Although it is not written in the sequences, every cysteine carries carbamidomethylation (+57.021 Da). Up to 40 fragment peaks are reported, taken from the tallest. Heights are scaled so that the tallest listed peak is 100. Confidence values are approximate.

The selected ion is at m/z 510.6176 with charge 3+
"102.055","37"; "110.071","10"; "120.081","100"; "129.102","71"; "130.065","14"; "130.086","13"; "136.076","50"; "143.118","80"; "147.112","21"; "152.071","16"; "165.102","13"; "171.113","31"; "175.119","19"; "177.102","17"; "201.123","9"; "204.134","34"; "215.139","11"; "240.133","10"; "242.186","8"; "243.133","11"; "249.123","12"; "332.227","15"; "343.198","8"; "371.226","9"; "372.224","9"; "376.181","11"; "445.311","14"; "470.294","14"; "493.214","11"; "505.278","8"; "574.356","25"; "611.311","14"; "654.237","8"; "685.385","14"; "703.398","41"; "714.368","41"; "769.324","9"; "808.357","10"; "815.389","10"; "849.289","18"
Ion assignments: 147.11 y1; 204.13 y2; 332.23 y3; 445.31 y4; 574.36 y5; 703.40 y6; 371.23 b3; 470.29 b4; 714.37 b6; 129.10 y1-H2O; 130.09 y1-NH3; 685.39 y6-H2O; 343.20 y6-H2O++; 240.13 b2-H2O; 102.06 Imm-E
Peptide matches: {"KELVEDIEELKGK": "99%"}
Modifications: none; Elemental formula: C67H116N16O24; Error: -2.5 ppm; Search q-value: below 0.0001; Observed mass: 1528.831 Da; Stretches of unproven order: K1-L3, E5-D6

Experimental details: Sample organism: Marchantia polymorpha. Sample details: run type: fraction series; material: thallus with rhizoids; pooled conditions: Tak-1, Tak-2, Mpfer-1, Mpmri-1; extract: strong cation exchange fractionation; fraction: SCX fraction 8. The proteins had been digested by trypsin. MS/MS on Q Exactive Plus, fragmentation by HCD.